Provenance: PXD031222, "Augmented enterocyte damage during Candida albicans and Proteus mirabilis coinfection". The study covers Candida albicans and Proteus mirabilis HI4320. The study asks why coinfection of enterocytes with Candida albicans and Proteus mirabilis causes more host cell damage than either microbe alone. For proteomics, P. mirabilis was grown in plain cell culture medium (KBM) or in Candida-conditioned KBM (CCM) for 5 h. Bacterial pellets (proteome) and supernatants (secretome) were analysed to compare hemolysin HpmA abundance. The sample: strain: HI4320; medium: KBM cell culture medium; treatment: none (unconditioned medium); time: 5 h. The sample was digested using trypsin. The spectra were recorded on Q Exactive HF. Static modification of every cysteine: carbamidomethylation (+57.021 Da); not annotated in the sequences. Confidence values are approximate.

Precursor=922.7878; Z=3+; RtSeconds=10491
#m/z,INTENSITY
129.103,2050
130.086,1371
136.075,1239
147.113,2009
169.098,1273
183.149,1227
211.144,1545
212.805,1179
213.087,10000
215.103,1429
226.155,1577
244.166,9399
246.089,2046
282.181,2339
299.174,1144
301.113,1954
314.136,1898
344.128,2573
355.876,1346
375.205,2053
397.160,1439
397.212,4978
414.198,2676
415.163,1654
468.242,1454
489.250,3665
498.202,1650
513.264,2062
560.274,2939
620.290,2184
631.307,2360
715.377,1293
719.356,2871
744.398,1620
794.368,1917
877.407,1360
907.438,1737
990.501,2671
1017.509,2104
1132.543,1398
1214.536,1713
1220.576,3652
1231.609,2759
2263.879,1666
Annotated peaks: 147.11 = y1, 244.17 = y2, 375.21 = y3, 489.25 = y4, 620.29 = y5, 719.36 = y6, 1017.51 = y9, 1132.54 = y10, 1231.61 = y11, 560.27 = b5, 794.37 = b7, 1220.58 = b11, 129.10 = y1-H2O, 130.09 = y1-NH3, 226.16 = y2-H2O, 990.50 = b9-H2O, 183.15 = internal PL-CO, 211.14 = internal PL, 213.09 = internal PD, 215.10 = internal VD, 246.09 = internal MN, 282.18 = internal PLA, 301.11 = internal DAN, 314.14 = internal TPD, 344.13 = internal PDM, 414.20 = internal DANL, 415.16 = internal PDMA, 631.31 = internal PLADYA, 136.08 = imm Y
Call: YPLADYALTPDMAIVDANLVMNMPK (high)
Modified residues: none
Molecular formula: C124H196N28O37S3
Precursor mass error: -2.3 ppm
Matched intensity: 75%
Backbone bonds with an ion: 12 of 24
Protein match: Aldehyde-alcohol dehydrogenase (adhE, B4EXR9)
Organism: Proteus mirabilis